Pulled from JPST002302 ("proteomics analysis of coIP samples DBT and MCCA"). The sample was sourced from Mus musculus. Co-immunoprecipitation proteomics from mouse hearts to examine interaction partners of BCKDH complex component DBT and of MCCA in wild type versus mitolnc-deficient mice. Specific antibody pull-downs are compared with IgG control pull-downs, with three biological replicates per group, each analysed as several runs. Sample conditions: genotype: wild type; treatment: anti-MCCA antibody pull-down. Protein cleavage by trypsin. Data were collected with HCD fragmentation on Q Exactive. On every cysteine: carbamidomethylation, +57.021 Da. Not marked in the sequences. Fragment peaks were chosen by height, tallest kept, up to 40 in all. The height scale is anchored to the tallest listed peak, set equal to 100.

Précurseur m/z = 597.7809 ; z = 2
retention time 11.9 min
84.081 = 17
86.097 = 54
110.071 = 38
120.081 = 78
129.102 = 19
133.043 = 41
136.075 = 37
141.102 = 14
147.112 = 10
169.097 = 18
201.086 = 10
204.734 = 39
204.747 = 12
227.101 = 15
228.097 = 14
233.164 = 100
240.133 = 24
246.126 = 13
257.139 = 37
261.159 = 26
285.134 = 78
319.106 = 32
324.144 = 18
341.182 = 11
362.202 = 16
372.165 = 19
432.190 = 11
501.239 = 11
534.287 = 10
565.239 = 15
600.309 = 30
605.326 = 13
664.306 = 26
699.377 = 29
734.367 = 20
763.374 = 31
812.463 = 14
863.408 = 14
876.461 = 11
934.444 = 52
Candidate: TGCLVVEM[Oxidation]GGR
Confidence: probable
Error: -5.0 ppm | Backbone bonds with an ion: 4 of 10 | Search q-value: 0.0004 | From protein: Large ribosomal subunit protein uL16m (Mrpl16, Q99N93) | Position in protein: 156-166 | Organism: Mus musculus | Order not shown by the fragments: T1-C3, E7-R11
Peak assignments:
- 565.239: y5
- 664.306: y6
- 763.374: y7
- 876.461: y8
- 319.106: b3
- 432.190: b4
- 501.239: y5-CH4SO
- 600.309: y6-CH4SO
- 324.144: y6-NH3++
- 699.377: y7-CH4SO
- 812.463: y8-CH4SO
- 86.097: immonium L/I
- 133.043: immonium C(cam)